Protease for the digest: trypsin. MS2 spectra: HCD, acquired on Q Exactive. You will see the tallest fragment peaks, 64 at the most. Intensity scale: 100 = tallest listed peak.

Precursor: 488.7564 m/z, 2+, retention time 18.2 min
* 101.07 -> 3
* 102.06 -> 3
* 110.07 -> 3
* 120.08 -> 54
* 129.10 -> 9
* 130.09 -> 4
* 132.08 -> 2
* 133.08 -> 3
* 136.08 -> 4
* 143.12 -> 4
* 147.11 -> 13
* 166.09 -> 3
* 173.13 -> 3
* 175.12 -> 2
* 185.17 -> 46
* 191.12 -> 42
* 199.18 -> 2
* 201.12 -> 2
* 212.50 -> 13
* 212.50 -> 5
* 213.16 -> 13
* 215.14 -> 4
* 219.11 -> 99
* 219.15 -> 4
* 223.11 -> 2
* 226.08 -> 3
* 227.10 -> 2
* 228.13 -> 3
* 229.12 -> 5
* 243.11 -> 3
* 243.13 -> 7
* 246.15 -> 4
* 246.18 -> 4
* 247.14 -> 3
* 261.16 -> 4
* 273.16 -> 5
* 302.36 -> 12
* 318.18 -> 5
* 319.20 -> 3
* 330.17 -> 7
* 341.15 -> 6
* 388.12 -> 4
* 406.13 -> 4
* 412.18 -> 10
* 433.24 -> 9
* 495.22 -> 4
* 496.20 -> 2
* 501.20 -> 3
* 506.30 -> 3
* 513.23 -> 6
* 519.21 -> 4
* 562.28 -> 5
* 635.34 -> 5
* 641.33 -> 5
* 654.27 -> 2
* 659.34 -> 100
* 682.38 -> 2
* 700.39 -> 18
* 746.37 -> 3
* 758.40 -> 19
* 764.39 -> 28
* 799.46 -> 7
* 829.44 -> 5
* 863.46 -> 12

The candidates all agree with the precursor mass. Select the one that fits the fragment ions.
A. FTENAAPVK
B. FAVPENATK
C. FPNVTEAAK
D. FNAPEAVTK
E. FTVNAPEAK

B = FAVPENATK. Per candidate, the matched b and y ions number 3 for A, 10 for B, 2 for C, 2 for D and 2 for E.

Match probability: 0.90
Ion assignments: 659.34 y6 | 219.11 b2 | 120.08 imm. F | 191.12 a2 | 758.40 y7 | 147.11 y1 | 412.18 PENA internal | 129.10 y1-18 | 433.24 y4 | 330.17 y6(2+) | 513.23 PENAT internal | 341.15 PEN internal | 829.44 y8 | 641.33 y6-18 | 562.28 y5 | 318.18 b3 | 130.09 y1-17 | 319.20 y3 | 102.06 imm. E | 227.10 PE internal